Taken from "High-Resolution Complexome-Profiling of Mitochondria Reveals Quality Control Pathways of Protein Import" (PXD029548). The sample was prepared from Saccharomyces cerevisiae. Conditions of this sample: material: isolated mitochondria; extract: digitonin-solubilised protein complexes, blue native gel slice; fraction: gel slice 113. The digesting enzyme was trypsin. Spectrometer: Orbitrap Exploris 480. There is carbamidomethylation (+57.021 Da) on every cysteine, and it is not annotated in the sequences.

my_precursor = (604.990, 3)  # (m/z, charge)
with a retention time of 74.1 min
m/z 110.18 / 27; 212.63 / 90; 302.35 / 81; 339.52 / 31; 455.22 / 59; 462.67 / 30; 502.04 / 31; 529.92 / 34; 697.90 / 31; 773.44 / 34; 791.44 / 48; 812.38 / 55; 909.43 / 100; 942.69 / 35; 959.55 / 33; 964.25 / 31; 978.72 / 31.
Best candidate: [-17.0265]-QKHSITLIPSENFTSK - 60%
Ion assignments: 812.38 y7, 909.43 y8, 455.22 y8(2+), 791.44 b7, 773.44 b7-H2O